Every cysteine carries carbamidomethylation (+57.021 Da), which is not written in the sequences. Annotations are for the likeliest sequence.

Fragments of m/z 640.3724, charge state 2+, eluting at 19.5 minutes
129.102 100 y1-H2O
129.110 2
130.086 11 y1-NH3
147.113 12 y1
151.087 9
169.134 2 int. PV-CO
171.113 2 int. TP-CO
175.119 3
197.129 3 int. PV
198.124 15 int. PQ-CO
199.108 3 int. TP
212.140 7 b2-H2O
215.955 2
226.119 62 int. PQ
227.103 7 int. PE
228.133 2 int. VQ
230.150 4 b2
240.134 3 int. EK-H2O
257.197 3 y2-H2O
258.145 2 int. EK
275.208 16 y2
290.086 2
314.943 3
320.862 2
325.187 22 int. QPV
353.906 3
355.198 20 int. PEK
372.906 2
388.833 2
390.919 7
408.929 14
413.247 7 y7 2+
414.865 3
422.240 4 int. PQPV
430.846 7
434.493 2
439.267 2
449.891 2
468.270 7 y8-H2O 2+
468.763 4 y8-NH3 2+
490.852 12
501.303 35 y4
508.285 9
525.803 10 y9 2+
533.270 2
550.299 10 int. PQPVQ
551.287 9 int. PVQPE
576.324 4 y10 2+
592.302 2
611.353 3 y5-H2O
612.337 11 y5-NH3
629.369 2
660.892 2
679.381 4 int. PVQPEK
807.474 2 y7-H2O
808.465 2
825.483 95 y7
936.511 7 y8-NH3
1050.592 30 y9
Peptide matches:
  KTPQPVQPEKK (confident, 99%)
Precursor mass error: +0.5 ppm
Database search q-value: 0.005
From protein: Uncharacterized protein (TDE_0585, Q73Q59)
Order not shown by the fragments: P3-Q4, P5-Q7, P8-E9

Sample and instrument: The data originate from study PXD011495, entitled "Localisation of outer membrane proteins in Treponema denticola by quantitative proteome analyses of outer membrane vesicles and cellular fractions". Sample from Treponema denticola ATCC 35405. Conditions of this sample: strain: ATCC 35405. Enzyme: trypsin. Fragmentation by HCD; spectra measured on Q Exactive.